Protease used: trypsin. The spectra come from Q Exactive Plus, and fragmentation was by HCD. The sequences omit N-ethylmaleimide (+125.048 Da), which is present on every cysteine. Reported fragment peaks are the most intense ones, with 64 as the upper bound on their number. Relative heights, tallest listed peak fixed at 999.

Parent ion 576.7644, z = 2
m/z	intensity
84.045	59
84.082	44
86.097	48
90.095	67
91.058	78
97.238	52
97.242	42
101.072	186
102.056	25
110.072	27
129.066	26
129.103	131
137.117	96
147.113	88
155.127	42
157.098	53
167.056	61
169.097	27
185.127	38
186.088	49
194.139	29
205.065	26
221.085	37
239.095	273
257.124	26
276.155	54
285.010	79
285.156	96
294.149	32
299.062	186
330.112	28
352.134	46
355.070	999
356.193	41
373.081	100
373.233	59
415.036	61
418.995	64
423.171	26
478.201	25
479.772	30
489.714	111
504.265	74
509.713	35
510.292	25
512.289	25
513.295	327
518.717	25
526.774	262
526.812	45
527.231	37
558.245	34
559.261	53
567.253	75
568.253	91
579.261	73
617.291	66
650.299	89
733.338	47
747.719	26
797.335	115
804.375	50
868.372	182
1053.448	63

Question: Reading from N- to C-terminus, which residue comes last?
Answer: Lysine, i.e. K.

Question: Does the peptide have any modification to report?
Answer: Yes, oxidation on M5.

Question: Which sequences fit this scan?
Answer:
* VGQAM[+15.9949]ASSEEK (confidence 0.99)

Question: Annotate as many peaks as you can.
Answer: {"147.113": "y1", "276.155": "y2", "579.261": "y5", "650.299": "y6", "797.335": "y7", "868.372": "y8", "1053.448": "y10", "527.231": "y10 2+", "157.098": "b2", "285.156": "b3", "356.193": "b4", "733.338": "y7-CH4SO", "804.375": "y8-CH4SO", "489.714": "y9-H2O 2+", "518.717": "y10-NH3 2+", "129.103": "a2", "568.253": "precursor-NH3 2+", "257.124": "internal-GQA", "84.045": "immonium E-H2O", "84.082": "immonium K-NH3", "101.072": "immonium Q", "102.056": "immonium E"}

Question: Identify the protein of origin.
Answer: Dolichyl-diphosphooligosaccharide--protein glycosyltransferase subunit STT3A (CG1518-RA, B3DN57), residues 574 to 584 (other genes whose proteins hold it: 1).

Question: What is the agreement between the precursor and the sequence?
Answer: Calculated m/z 576.7637 implies an error of +1.2 ppm.